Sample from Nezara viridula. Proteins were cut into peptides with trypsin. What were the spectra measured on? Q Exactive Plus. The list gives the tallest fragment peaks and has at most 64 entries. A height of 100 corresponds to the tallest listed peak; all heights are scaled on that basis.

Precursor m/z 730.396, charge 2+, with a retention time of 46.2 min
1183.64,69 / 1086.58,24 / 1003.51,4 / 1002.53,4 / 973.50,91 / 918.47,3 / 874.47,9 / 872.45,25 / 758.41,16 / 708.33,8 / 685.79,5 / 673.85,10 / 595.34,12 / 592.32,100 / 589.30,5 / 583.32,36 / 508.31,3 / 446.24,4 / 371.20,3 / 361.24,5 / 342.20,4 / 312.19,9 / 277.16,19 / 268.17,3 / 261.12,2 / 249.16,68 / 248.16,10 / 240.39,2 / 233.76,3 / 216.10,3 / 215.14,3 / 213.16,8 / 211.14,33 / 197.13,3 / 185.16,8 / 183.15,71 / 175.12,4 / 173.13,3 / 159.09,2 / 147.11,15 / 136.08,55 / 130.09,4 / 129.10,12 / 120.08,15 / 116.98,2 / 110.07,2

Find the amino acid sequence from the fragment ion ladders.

The precursor appears at m/z 730.396 with charge 2+; its neutral mass is 1458.777 Da.

y series | from C-terminus | start H2O + H+ (19.018):
y1 147.11: +128.09 = K
y2 248.16: +101.05 = T
y3 361.24: +113.08 = L/I
y4 508.31: +147.07 = F
y5 595.34: +87.03 = S
y6 758.41: +163.07 = Y
y7 872.45: +114.04 = N
y8 973.50: +101.05 = T
y9 1086.58: +113.08 = L/I
y10 1183.64: +97.06 = P
Last y -> MH+ (whole peptide): 276.14 = a gap that may be L/I + Y (this step gives no order)

These steps get as far as [276.14 Da]PLTNYSFLTK, leaving the gaps open. L = Leu or Ile.

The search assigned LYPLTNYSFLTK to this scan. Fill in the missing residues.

LY weighs 276.147, for the gap of 276.14.
The whole peptide comes to 1458.776 Da, against 1458.777 measured.

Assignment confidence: very high
Ions assigned:
| m/z | ion |
|---|---|
| 120.08 | imm F |
| 129.10 | y1-H2O |
| 130.09 | y1-NH3 |
| 136.08 | imm Y |
| 147.11 | y1 |
| 183.15 | internal PL-CO |
| 197.13 | internal LT-H2O |
| 211.14 | internal PL |
| 215.14 | internal LT |
| 216.10 | internal TN |
| 248.16 | y2 |
| 249.16 | a2 |
| 261.12 | internal YP |
| 277.16 | b2 |
| 312.19 | internal PLT |
| 361.24 | y3 |
| 371.20 | y6-NH3++ |
| 508.31 | y4 |
| 583.32 | y10-H2O++ |
| 589.30 | internal PLTNY |
| 592.32 | y10++ |
| 595.34 | y5 |
| 673.85 | y11++ |
| 758.41 | y6 |
| 872.45 | y7 |
| 973.50 | y8 |
| 1086.58 | y9 |
| 1183.64 | y10 |